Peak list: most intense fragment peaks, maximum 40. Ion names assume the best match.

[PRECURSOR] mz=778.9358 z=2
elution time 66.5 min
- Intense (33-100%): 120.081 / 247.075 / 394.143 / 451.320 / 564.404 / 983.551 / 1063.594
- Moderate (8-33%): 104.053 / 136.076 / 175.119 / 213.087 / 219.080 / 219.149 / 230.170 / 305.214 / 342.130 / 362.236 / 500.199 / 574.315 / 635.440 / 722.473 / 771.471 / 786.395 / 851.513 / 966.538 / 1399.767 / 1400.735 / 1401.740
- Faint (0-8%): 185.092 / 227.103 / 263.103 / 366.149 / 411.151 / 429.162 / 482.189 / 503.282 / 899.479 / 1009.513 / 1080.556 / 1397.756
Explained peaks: y9 (983.551), b3 (574.315), y7 (771.471), y1 (175.119), b5 (786.395), cleaved tag (305.214), b1 (362.236), b6 (899.479)
ID: [TMTpro]-GPDPDLVAIAER
Confidence: 90%
Other candidates: n/a
Modifications: a TMTpro tag on the N-terminus
Molecular formula: C62[13C]7H114N16[15N]2O22
Monoisotopic mass: 1555.8531 Da
Share of listed intensity explained: 24%
Bond coverage: 5 of 11
Species: Arabidopsis thaliana
Order not shown by the fragments: P2-D3, P4-D5, V7-E11

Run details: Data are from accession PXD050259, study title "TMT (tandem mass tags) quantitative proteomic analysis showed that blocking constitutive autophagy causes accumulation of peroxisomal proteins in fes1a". The origin of the sample is Arabidopsis thaliana. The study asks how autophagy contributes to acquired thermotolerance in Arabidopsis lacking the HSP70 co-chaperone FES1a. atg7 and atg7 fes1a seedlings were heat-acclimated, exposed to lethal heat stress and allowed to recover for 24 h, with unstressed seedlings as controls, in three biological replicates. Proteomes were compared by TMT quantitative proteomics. Sample conditions: material: seedlings; medium: MS solid medium. Protease: trypsin. Spectra were recorded on Q Exactive HF using HCD fragmentation.